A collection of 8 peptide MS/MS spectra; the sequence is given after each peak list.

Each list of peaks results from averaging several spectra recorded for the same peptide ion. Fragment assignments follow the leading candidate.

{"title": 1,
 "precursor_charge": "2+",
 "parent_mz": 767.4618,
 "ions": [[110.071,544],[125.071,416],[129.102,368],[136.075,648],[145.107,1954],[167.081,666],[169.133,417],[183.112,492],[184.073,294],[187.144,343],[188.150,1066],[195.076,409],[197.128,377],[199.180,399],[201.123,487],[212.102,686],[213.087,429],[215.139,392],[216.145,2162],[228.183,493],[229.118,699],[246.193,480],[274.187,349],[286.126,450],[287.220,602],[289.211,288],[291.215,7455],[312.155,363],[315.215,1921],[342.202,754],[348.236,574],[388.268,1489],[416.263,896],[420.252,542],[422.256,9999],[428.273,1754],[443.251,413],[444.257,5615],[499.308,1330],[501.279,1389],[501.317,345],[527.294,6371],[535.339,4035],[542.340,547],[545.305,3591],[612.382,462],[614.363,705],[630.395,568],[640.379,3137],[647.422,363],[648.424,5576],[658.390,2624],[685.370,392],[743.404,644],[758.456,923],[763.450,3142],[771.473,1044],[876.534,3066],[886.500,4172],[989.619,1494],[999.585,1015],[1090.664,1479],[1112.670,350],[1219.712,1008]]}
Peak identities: y1 = 291.215 | y2 = 422.256 | y3 = 535.339 | y4 = 648.424 | y5 = 763.450 | y6 = 876.534 | y7 = 989.619 | y8 = 1090.664 | y9 = 1219.712 | b1 = 216.145 | b2 = 315.215 | b3 = 444.257 | b4 = 545.305 | b5 = 658.390 | b6 = 771.473 | b7 = 886.500 | b8 = 999.585 | b9 = 1112.670 | y1-NH3 = 274.187 | b4-H2O = 527.294 | b5-H2O = 640.379 | a1 = 188.150 | a2 = 287.220 | a3 = 416.263 | a5 = 630.395 | precursor-H2O^2 = 758.456 | internal TL-CO = 187.144 | internal TL-H2O = 197.128 | internal VE-CO = 201.123 | internal TL = 215.139 | internal VE = 229.118 | internal LLD = 342.202 | internal VETL = 443.251 | cleaved tag = 145.107
Peptide candidates:
#1 (itraq4)-AVETLLDLIMK(itraq4) (firm, 99%)
Matched intensity: 81%

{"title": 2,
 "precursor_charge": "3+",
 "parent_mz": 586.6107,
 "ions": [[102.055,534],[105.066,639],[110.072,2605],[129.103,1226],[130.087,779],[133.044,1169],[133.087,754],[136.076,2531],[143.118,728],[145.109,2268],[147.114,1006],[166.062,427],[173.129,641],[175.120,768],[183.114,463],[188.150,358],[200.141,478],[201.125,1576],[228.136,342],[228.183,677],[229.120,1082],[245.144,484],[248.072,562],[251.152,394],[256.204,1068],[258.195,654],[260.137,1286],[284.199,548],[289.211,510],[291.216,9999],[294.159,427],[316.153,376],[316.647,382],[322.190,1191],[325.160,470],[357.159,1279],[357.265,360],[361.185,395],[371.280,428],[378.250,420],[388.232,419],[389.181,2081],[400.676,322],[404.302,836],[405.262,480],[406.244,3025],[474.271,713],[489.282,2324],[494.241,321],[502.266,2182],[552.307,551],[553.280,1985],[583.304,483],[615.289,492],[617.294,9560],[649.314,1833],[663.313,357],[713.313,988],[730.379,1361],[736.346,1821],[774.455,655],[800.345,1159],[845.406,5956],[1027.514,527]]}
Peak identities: y1 = 291.216 | y2 = 406.244 | y3 = 553.280 | y4 = 713.313 | y4^2 = 357.159 | y5 = 800.345 | y5^2 = 400.676 | b1 = 260.137 | b2 = 389.181 | b3 = 502.266 | b4 = 617.294 | b5 = 730.379 | b6 = 845.406 | y2-H2O = 388.232 | y3-CH4SO = 489.282 | y4-CH4SO = 649.314 | y4-CH4SO^2 = 325.160 | y5-CH4SO = 736.346 | b8-H2O = 1027.514 | a2 = 361.185 | a3 = 474.271 | internal LS-CO = 173.129 | internal LS-H2O = 183.114 | internal LS = 201.125 | internal LD = 229.120 | internal SC(cam) = 248.072 | internal DLS = 316.153 | Imm-E = 102.055 | Imm-C(cam) = 133.044 | cleaved tag = 145.109
Peptide candidates:
#1 (itraq4)-DELDIDLSC(cam)M(ox)DK(itraq4) (firm, 99%)
Matched intensity: 71%
Protein match: Adenosine deaminase (ADA, Q8IJA9)
Location: 19-30
Organism: Plasmodium falciparum

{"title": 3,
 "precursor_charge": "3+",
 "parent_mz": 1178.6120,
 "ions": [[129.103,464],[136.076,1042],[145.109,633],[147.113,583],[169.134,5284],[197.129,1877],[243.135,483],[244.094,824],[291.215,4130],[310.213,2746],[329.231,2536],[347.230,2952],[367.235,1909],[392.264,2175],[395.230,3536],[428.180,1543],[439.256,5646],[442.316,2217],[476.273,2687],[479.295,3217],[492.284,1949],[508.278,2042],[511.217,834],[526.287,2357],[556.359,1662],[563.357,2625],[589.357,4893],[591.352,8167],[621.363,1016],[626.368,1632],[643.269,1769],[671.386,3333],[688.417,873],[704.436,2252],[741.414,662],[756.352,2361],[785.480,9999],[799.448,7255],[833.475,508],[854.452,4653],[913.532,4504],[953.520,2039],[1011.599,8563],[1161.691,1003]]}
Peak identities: y1 = 291.215 | y2 = 392.264 | y3 = 479.295 | y4 = 626.368 | y6 = 854.452 | y7 = 953.520 | b2 = 329.231 | b3 = 442.316 | b4 = 556.359 | b5 = 671.386 | b6 = 799.448 | b8 = 1011.599 | internal LVP = 310.213 | internal PTND = 428.180 | internal PTNDTN = 643.269 | cleaved tag = 145.109
Peptide candidates:
#1 (itraq4)-ALINDQLVPTNDTNILSEENELVNNFSTK(itraq4) (good, 90%)
Matched intensity: 41%

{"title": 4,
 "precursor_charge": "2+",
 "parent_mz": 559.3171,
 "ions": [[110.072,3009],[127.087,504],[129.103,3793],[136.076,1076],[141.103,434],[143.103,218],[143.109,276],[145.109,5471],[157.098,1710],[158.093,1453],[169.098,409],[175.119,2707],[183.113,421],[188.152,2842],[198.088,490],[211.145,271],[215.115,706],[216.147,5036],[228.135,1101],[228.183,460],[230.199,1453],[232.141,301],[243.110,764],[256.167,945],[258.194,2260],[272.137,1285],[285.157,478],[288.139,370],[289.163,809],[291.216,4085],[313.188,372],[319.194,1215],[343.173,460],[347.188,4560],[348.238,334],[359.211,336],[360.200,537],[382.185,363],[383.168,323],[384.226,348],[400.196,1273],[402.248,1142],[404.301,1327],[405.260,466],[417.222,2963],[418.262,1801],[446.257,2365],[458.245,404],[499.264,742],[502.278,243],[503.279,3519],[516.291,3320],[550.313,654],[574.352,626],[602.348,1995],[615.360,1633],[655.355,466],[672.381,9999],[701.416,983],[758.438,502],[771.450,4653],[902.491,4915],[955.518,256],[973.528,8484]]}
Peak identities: y1 = 175.119 | y2 = 232.141 | y3 = 289.163 | y4 = 360.200 | y5 = 417.222 | y6 = 516.291 | y7 = 615.360 | y8 = 672.381 | y9 = 771.450 | y10 = 902.491 | b1 = 216.147 | b2 = 347.188 | b3 = 446.257 | b4 = 503.279 | b5 = 602.348 | b6 = 701.416 | b7 = 758.438 | y1-NH3 = 158.093 | y2-NH3 = 215.115 | y3-NH3 = 272.137 | y4-NH3 = 343.173 | y5-NH3 = 400.196 | y6-NH3 = 499.264 | y8-NH3 = 655.355 | a1 = 188.152 | a2 = 319.194 | a3 = 418.262 | a5 = 574.352 | precursor-H2O^2 = 550.313 | internal VG-CO = 129.103 | internal VG = 157.098 | internal VGA = 228.135 | internal GAGG = 243.110 | internal VGV = 256.167 | internal VGAG = 285.157 | internal MVG = 288.139 | internal GVVG = 313.188 | cleaved tag = 145.109
Peptide candidates:
#1 (itraq4)-AMVGVVGAGGR (firm, 99%)
Matched intensity: 73%

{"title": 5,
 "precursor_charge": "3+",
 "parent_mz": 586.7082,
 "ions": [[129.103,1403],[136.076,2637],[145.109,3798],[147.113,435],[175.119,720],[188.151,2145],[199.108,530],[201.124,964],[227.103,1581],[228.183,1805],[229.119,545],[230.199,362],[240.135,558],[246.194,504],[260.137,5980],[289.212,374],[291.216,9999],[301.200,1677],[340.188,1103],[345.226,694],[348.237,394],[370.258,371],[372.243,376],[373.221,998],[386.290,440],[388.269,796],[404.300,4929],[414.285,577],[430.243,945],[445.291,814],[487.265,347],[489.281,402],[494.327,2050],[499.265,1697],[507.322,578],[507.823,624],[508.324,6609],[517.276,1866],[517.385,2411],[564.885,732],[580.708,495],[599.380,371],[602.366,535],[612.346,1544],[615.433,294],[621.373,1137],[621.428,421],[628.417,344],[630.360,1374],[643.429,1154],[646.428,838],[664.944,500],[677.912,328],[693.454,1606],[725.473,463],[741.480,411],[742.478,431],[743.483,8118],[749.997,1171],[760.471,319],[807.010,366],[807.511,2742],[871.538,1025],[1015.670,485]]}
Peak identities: y1 = 291.216 | y2 = 404.300 | y3 = 517.385 | y4 = 646.428 | y5 = 743.483 | y5^2 = 372.243 | y7^2 = 564.885 | y8^2 = 621.428 | y9^2 = 664.944 | y10^2 = 693.454 | y11^2 = 749.997 | b1 = 260.137 | b2 = 373.221 | b3 = 430.243 | b4 = 517.276 | b5 = 630.360 | b7^2 = 508.324 | b9^2 = 621.373 | b10^2 = 677.912 | y2-H2O = 386.290 | y4-H2O = 628.417 | y5-H2O = 725.473 | y11-NH3^2 = 741.480 | b4-H2O = 499.265 | b5-H2O = 612.346 | a2 = 345.226 | a4 = 489.281 | a5 = 602.366 | precursor-H2O^3 = 580.708 | internal PE-CO = 199.108 | internal SL = 201.124 | internal PE = 227.103 | internal PEI = 340.188 | internal K(itraq4)P = 370.258 | cleaved tag = 145.109
Peptide candidates:
#1 (itraq4)-DIGSLLK(itraq4)PEILK(itraq4) (firm, 99%)
Matched intensity: 71%

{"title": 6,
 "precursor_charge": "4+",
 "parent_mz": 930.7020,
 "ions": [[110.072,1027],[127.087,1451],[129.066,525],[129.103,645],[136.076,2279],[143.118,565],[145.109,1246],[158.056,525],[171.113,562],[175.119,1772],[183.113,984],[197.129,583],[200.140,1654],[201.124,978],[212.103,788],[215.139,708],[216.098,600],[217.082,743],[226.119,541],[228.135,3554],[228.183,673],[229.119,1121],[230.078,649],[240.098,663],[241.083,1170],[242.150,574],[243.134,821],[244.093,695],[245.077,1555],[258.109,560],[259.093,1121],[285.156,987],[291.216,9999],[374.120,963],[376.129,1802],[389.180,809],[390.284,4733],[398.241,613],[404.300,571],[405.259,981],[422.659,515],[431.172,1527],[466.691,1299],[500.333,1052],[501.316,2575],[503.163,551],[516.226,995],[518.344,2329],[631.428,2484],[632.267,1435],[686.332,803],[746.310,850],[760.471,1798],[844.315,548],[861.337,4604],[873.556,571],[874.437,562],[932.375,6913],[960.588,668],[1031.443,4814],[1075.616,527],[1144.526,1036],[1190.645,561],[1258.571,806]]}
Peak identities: y1 = 291.216 | y2 = 390.284 | y3 = 518.344 | y4 = 631.428 | y5 = 760.471 | y6 = 873.556 | y7 = 960.588 | y8 = 1075.616 | y9 = 1190.645 | b2 = 389.180 | b4 = 632.267 | b5 = 746.310 | b6 = 861.337 | b7 = 932.375 | b8 = 1031.443 | b9 = 1144.526 | b10 = 1258.571 | y3-H2O = 500.333 | y3-NH3 = 501.316 | b6-NH3 = 844.315 | internal AV-CO = 143.118 | internal AV = 171.113 | internal SL-H2O = 183.113 | internal LN-CO = 200.140 | internal SL = 201.124 | internal LE-CO = 215.139 | internal QS = 216.098 | internal DE-CO = 217.082 | internal LN = 228.135 | internal ID = 229.119 | internal DN = 230.078 | internal EQ-H2O = 240.098 | internal EE-H2O = 241.083 | internal IQ = 242.150 | internal LE = 243.134 | internal NE = 244.093 | internal DE = 245.077 | internal EQ = 258.109 | internal EE = 259.093 | internal NIG = 285.156 | internal DEE = 374.120 | internal AVLN = 398.241 | internal DDSL = 431.172 | internal DEEE = 503.163 | cleaved tag = 145.109
Peptide candidates:
#1 (itraq4)-EDNENDAVLNIGIIDEEEQSSADDSLEIQVK(itraq4) (firm, 99%)
Matched intensity: 80%
Protein match: Proliferating cell nuclear antigen 2 (PCNA2, Q7KQJ9)
Location: 92-122
Organism: Plasmodium falciparum

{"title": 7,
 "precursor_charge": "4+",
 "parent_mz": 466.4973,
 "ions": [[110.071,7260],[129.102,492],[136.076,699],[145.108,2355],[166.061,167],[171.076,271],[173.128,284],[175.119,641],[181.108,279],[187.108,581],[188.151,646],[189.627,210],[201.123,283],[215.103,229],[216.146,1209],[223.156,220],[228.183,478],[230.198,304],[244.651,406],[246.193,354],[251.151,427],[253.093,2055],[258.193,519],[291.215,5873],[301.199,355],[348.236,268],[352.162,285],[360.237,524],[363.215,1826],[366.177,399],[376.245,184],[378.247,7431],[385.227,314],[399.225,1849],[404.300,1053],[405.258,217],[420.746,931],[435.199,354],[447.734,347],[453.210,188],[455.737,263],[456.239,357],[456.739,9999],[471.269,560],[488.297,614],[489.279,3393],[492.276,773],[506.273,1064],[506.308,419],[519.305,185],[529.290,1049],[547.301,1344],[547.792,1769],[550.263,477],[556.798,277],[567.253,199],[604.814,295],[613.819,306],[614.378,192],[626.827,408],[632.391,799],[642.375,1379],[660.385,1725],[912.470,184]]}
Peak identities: y1 = 291.215 | y2 = 378.247 | y2^2 = 189.627 | y3 = 506.308 | b1 = 216.146 | b2 = 363.215 | b4 = 547.301 | b5 = 660.385 | b6^2 = 399.225 | b7 = 912.470 | b7^2 = 456.739 | b8^2 = 506.273 | b9^2 = 556.798 | b10^2 = 613.819 | y2-H2O = 360.237 | y3-H2O = 488.297 | y3-NH3 = 489.279 | y3-H2O^2 = 244.651 | b4-H2O = 529.290 | b5-H2O = 642.375 | b7-H2O^2 = 447.734 | b9-H2O^2 = 547.792 | b10-H2O^2 = 604.814 | a1 = 188.151 | a4 = 519.305 | a5 = 632.391 | internal SL-CO = 173.128 | internal DV-CO = 187.108 | internal SL = 201.123 | internal DV = 215.103 | internal LH-CO = 223.156 | internal LH = 251.151 | internal HD = 253.093 | internal HDV = 352.162 | internal LHD = 366.177 | internal SLHD = 453.210 | internal PSLHD = 550.263 | Imm-H = 110.071 | cleaved tag = 145.108
Peptide candidates:
#1 (itraq4)-AFPSLHDVTNMQSK(itraq4) (firm, 99%)
Matched intensity: 85%

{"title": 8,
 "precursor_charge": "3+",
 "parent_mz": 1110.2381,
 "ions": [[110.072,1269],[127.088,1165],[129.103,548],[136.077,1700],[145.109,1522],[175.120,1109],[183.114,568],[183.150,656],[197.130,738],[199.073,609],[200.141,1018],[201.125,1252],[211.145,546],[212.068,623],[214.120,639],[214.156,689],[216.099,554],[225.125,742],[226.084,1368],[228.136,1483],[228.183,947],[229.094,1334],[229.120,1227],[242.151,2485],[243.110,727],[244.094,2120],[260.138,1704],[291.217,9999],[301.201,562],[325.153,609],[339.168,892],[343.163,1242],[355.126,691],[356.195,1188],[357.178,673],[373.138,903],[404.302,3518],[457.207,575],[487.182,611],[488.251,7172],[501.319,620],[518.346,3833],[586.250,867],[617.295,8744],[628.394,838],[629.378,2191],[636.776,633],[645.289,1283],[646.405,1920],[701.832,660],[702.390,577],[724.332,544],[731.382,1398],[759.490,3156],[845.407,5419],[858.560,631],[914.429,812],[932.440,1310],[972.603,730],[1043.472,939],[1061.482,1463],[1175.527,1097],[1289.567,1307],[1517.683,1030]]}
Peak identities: y1 = 291.217 | y2 = 404.302 | y3 = 518.346 | y4 = 646.405 | y5 = 759.490 | y6 = 858.560 | y7 = 972.603 | b1 = 260.138 | b3 = 488.251 | b4 = 617.295 | b6 = 845.407 | b7 = 932.440 | b8 = 1061.482 | b9 = 1175.527 | b10 = 1289.567 | b12 = 1517.683 | y3-NH3 = 501.319 | y4-H2O = 628.394 | y4-NH3 = 629.378 | b7-H2O = 914.429 | b8-H2O = 1043.472 | internal NI-CO = 200.141 | internal LD-CO = 201.125 | internal NV = 214.120 | internal IQ-CO = 214.156 | internal EN-CO = 216.099 | internal EN-H2O = 226.084 | internal NI = 228.136 | internal NN = 229.094 | internal LD = 229.120 | internal IQ = 242.151 | internal QN = 243.110 | internal EN = 244.094 | internal LNE-H2O = 339.168 | internal NID = 343.163 | internal NEE-H2O = 355.126 | internal QLN = 356.195 | internal LNE = 357.178 | internal NEE = 373.138 | internal NNID = 457.207 | internal NEEN = 487.182 | cleaved tag = 145.109
Peptide candidates:
#1 (itraq4)-DLDEIDSENNIDIIQLNEENVLQNIK(itraq4) (firm, 99%)
Matched intensity: 82%

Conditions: In terms of species, the sample is from Plasmodium falciparum. Fragmentation was done with HCD.